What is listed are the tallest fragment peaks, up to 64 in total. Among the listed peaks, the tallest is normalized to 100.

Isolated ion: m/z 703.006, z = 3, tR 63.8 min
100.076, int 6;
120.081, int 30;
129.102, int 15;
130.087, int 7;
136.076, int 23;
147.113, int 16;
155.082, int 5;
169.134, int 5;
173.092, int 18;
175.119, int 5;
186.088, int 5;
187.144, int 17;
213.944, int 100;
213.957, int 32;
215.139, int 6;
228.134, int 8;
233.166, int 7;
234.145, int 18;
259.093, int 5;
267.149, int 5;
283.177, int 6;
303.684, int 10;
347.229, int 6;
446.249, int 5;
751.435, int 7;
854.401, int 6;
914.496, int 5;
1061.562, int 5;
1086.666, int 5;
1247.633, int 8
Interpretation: ATLNAEEMADFYKEFLSK
P(correct): 0.99
Could also be: none
Matched intensity: 43% | Cleavages seen: 9 of 17 | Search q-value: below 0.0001 | Measured neutral mass: 2105.996 Da | Stretches of unproven order: A1-T2, L3-N4, A5-M8, A9-D10, K13-F15
Peak annotations:
100.076, int 6 unassigned;
120.081, int 30 immonium F;
129.102, int 15 y1-H2O;
130.087, int 7 y1-NH3;
136.076, int 23 immonium Y;
147.113, int 16 y1;
155.082, int 5 b2-H2O;
169.134, int 5 unassigned;
173.092, int 18 b2;
175.119, int 5 unassigned;
186.088, int 5 unassigned;
187.144, int 17 unassigned;
213.944, int 100 unassigned;
213.957, int 32 unassigned;
215.139, int 6 unassigned;
228.134, int 8 unassigned;
233.166, int 7 unassigned;
234.145, int 18 y2;
259.093, int 5 unassigned;
267.149, int 5 unassigned;
283.177, int 6 unassigned;
303.684, int 10 unassigned;
347.229, int 6 y3;
446.249, int 5 unassigned;
751.435, int 7 y6;
854.401, int 6 y14++;
914.496, int 5 y7;
1061.562, int 5 y8;
1086.666, int 5 unassigned;
1247.633, int 8 y10

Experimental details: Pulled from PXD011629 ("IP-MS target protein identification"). Recorded for this sample: material: SDS-PAGE gel band of immunoprecipitate; treatment: immunoprecipitation with monoclonal antibody; extract: antibody pull-down, in-gel digest. Proteins were cut into peptides with trypsin. Method used for fragmentation: HCD.